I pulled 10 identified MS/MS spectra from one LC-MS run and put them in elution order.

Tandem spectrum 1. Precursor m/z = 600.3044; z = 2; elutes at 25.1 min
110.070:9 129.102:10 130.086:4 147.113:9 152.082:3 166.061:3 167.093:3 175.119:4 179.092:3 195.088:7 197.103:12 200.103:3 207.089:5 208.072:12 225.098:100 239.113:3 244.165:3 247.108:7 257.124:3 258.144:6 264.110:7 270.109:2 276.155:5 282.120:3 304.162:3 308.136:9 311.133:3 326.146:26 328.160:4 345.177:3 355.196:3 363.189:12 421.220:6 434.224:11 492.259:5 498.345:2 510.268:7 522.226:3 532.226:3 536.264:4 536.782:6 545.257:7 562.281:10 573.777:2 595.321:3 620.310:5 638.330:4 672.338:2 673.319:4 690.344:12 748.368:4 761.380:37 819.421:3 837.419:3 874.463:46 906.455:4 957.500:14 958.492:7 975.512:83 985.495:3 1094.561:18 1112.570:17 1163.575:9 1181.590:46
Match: SHTLAQQASEK
Confidence: 99%
Error: +0.0 ppm
Bond coverage: 10 of 10
Fragment ions:
110.070  imm(H)
129.102  y1-H2O
130.086  y1-NH3
147.113  y1
197.103  a2
200.103  AQ internal
207.089  b2-H2O
225.098  b2
239.113  HT internal
257.124  QQ internal
258.144  y2-H2O
276.155  y2
308.136  b3-H2O
326.146  b3
328.160  AQQ internal
345.177  y3-H2O
363.189  y3
421.220  b4-H2O
434.224  y4
492.259  b5-H2O
510.268  b5
545.257  y5-NH3
562.281  y5
620.310  b6-H2O
638.330  b6
672.338  y6-H2O
673.319  y6-NH3
690.344  y6
748.368  b7-H2O
761.380  y7
837.419  b8
874.463  y8
957.500  y9-H2O
958.492  y9-NH3
975.512  y9
1094.561  y10-H2O
1112.570  y10

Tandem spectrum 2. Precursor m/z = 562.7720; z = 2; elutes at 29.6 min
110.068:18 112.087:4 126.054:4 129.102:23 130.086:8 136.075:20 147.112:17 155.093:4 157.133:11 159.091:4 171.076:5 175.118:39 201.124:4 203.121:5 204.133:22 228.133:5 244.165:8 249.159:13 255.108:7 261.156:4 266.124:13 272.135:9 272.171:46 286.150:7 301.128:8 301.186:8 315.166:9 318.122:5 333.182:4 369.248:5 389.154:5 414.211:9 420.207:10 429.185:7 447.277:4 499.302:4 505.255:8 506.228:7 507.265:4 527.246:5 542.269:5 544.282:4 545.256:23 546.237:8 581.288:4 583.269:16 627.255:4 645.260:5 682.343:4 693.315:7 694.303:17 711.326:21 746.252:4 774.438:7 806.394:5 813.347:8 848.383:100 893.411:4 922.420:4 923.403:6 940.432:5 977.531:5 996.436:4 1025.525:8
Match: LYHQYSEGK
Confidence: 99%
Error: -0.3 ppm
Bond coverage: 7 of 8
Fragment ions:
110.068  imm(H)
129.102  y1-H2O
130.086  y1-NH3
136.075  imm(Y)
147.112  y1
204.133  y2
249.159  a2
266.124  HQ internal
301.128  YH internal
315.166  y3-H2O
414.211  b3
420.207  y4
429.185  YHQ internal
506.228  y8++
542.269  b4
583.269  y5
693.315  y6-H2O
694.303  y6-NH3
711.326  y6
848.383  y7

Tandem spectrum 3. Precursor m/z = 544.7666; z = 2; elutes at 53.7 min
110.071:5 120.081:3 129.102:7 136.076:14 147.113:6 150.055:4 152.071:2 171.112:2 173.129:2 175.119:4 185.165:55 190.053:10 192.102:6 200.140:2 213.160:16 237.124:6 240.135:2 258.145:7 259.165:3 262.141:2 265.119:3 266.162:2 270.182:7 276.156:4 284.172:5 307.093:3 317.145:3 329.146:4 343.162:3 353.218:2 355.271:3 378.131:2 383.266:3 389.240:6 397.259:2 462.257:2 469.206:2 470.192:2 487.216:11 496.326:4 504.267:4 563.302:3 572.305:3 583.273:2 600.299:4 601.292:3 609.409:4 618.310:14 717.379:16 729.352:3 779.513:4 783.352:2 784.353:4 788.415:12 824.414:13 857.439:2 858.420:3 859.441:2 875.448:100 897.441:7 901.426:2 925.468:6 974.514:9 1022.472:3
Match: YTGGFTSIDK
Confidence: 90%
Error: +0.1 ppm
Bond coverage: 6 of 9
Fragment ions:
120.081  imm(F)
129.102  y1-H2O
136.076  imm(Y)
147.113  y1
237.124  a2
262.141  y2
265.119  b2
462.257  y4
563.302  y5
824.414  y8
925.468  y9
Another precursor seems to contribute: LVSAVNDIEK, 2+, precursor 544.30. Ions: b2 213.160, y2 276.156, y3 389.240, y4 504.267, y5 618.310, y6 717.379, y7 788.415, y8 875.448, y9 974.514

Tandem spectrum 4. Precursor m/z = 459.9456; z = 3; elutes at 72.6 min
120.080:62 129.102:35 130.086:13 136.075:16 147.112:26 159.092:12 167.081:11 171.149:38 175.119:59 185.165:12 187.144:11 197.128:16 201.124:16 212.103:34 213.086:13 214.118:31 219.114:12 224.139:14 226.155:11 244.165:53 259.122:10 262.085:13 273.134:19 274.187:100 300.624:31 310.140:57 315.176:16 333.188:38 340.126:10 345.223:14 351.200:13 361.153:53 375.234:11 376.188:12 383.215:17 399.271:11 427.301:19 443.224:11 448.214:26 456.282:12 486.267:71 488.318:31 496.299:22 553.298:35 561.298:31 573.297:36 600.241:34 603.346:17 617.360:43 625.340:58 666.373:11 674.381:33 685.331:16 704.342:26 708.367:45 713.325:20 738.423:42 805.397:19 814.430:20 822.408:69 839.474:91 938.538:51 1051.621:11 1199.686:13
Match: VVQLVTIEIHAR
Confidence: 99%
Error: +0.7 ppm
Bond coverage: 8 of 11
Fragment ions:
171.149  a2
175.119  y1
383.215  y3
496.299  y4
625.340  y5
738.423  y6
839.474  y7
938.538  y8
1051.621  y9
Another precursor seems to contribute: KVLDFAMSPDVR, 3+, precursor 459.91. Ions: y2 274.187, b4 456.282, y4 486.267, y5 573.297, b5 603.346, b6 674.381, y6 704.342

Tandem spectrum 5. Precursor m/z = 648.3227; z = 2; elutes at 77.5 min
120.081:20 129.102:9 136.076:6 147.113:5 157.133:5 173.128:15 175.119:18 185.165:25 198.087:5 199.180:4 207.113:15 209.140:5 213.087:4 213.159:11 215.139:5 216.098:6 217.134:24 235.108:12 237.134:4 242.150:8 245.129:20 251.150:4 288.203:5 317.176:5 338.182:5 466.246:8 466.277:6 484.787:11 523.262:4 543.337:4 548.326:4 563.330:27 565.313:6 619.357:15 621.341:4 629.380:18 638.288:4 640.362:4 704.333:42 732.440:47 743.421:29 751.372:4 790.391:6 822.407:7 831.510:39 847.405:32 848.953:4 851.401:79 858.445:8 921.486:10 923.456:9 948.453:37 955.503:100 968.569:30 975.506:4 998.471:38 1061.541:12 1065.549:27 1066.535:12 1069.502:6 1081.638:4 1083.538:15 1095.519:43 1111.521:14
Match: SFLTGGSWSPTR
Confidence: 90%
Error: +0.2 ppm
Bond coverage: 5 of 11
Fragment ions:
120.081  imm(F)
175.119  y1
207.113  a2
235.108  b2
790.391  y7
847.405  y8
948.453  y9
1061.541  y10
Another precursor seems to contribute: VLQPDNPLMIR, 2+, precursor 648.36. Ions: b2 213.159, y2 288.203, y5 629.380, y6 743.421, y7 858.445, y8 955.503

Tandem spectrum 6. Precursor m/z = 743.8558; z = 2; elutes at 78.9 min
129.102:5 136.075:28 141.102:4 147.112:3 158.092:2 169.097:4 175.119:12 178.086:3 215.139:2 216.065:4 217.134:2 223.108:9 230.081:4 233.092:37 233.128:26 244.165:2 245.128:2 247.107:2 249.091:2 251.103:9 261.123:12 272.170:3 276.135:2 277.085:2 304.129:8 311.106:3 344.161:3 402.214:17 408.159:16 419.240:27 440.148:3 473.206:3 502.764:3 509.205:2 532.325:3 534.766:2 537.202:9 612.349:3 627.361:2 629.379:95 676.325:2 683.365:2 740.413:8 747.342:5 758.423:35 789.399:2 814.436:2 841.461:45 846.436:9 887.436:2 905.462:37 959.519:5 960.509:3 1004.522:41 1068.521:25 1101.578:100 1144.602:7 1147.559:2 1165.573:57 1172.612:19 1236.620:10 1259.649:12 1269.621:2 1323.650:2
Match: YSAPYM[Oxidation]EPLPFR
Confidence: 99%
Error: +0.5 ppm
Bond coverage: 10 of 11
Fragment ions:
136.075  imm(Y)
141.102  AP-CO internal
158.092  y1-NH3
169.097  AP internal
175.119  y1
217.134  PF-CO internal
223.108  a2
233.092  b2-H2O
233.128  PY-CO internal
245.128  PF internal
249.091  M[Oxidation]E-CO internal
251.103  b2
261.123  PY internal
277.085  M[Oxidation]E internal
304.129  b3-H2O
311.106  YM[Oxidation] internal
402.214  y3-NH3
408.159  PYM[Oxidation] internal
419.240  y3
440.148  YM[Oxidation]E internal
502.764  y8-CH4SO++
532.325  y4
534.766  y8++
537.202  PYM[Oxidation]E internal
612.349  y5-NH3
629.379  y5
740.413  y6-H2O
747.342  PYM[Oxidation]EPL internal
758.423  y6
841.461  y7-CH4SO
887.436  y7-H2O
905.462  y7
1004.522  y8-CH4SO
1068.521  y8
1101.578  y9-CH4SO
1147.559  y9-H2O
1165.573  y9
1172.612  y10-CH4SO
1236.620  y10
1259.649  y11-CH4SO
1323.650  y11

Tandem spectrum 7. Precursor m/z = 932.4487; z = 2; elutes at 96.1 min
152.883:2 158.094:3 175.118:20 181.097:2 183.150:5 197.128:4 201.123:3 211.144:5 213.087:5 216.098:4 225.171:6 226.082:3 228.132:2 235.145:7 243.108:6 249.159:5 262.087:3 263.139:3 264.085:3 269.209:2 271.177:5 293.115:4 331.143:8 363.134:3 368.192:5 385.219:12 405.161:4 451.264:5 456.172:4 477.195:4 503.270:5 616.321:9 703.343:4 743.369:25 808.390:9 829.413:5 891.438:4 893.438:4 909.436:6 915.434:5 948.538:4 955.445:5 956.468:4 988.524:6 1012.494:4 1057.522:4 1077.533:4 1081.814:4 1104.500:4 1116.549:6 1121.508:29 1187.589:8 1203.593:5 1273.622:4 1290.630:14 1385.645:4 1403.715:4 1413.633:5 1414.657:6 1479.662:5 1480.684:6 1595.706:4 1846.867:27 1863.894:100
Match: RLDFFETPDYEYLR
Confidence: 90%
Error: -0.6 ppm
Bond coverage: 6 of 13
Fragment ions:
158.094  y1-NH3
175.118  y1
271.177  y2-NH3
368.192  b3-NH3
385.219  b3
451.264  y3
456.172  YEY internal
477.195  TPDY internal
743.369  y5
808.390  b6
891.438  b7-H2O
909.436  b7
955.445  y7
1104.500  b9-NH3
1121.508  b9
1413.633  b11
1479.662  y11

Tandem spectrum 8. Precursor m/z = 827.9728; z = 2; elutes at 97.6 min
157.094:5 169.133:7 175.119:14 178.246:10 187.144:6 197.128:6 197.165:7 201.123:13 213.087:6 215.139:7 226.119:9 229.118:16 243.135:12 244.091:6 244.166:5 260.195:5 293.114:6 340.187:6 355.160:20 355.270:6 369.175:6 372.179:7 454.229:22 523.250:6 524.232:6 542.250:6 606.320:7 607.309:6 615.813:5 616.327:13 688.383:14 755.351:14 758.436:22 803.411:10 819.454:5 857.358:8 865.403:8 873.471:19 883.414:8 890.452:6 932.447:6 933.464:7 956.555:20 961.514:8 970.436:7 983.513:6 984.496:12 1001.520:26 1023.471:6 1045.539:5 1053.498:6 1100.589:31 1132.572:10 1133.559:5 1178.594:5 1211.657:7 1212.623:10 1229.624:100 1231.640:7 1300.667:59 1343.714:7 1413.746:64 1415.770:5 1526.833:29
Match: KLLAEVQDELEVLR
Confidence: 99%
Error: +0.6 ppm
Bond coverage: 9 of 13
Fragment ions:
175.119  y1
201.123  EV-CO internal
229.118  EV internal
244.091  QD internal
355.270  b3
606.320  y10-H2O++
758.436  y6
819.454  prec-NH3++
873.471  y7
983.513  y8-H2O
984.496  y8-NH3
1001.520  y8
1100.589  y9
1229.624  y10
1300.667  y11
1413.746  y12
1526.833  y13

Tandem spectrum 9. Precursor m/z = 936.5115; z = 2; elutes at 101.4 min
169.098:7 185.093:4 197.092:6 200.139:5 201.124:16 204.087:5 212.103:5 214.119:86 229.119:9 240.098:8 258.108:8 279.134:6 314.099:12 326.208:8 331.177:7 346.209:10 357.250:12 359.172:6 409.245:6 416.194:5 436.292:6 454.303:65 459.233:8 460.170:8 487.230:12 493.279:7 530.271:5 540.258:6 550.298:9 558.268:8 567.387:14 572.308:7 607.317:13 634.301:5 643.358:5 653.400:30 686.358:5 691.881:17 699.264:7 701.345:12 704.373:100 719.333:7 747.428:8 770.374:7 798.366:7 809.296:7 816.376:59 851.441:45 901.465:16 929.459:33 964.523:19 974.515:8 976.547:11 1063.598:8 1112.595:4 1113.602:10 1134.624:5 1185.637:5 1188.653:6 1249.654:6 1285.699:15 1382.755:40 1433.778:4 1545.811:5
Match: VNIYPPTLYEDLPPLK
Confidence: 99%
Error: +0.2 ppm
Bond coverage: 9 of 15
Fragment ions:
197.092  b2-NH3
214.119  b2
357.250  y3
409.245  PPTL internal
436.292  y4-H2O
454.303  y4
567.387  y5
572.308  PPTLY internal
643.358  y11++
691.881  y12++
974.515  y8
1188.653  y10
1285.699  y11
1382.755  y12
1545.811  y13

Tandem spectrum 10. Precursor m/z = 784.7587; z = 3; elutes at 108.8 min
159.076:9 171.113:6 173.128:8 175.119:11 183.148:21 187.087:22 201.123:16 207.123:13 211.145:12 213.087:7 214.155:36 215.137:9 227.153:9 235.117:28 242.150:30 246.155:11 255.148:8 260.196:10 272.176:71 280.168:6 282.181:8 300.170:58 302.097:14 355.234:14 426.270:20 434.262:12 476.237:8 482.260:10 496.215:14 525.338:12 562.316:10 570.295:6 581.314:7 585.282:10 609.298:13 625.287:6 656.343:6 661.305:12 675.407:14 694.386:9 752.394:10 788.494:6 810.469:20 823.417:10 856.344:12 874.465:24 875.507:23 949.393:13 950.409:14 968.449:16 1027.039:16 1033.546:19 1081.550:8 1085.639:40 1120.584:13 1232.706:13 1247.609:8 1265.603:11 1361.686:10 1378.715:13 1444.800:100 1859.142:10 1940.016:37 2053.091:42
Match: LWLSSSPHPDFPISILQSSIK
Confidence: 99%
Error: +0.7 ppm
Bond coverage: 11 of 20
Fragment ions:
173.128  LS-CO internal
183.148  PI-CO internal
201.123  LS internal
207.123  PH-CO internal
211.145  PI internal
213.087  PD internal
214.155  LQ-CO internal
235.117  PH internal
242.150  LQ internal
260.196  y2
272.176  a2
300.170  b2
355.234  ILQ internal
434.262  y4
562.316  y5
570.295  PDFPI internal
656.343  b6-H2O
675.407  y6
788.494  y7
874.465  y16-H2O++
875.507  y8
1027.039  y19++
1085.639  y10
1232.706  y11
1444.800  y13
1940.016  y18
2053.091  y19

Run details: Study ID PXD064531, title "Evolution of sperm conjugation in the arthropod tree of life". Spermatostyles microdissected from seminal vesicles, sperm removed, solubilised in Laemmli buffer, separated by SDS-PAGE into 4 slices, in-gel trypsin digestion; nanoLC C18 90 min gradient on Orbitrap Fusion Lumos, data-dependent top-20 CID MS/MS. The sample: organism: Cuerna striata; material: spermatostyles (pooled from several males); extract: SDS-PAGE gel slice, in-gel tryptic digest; fraction: gel slice 2. Proteolysis was carried out with trypsin. Analysis was carried out on Orbitrap Fusion Lumos.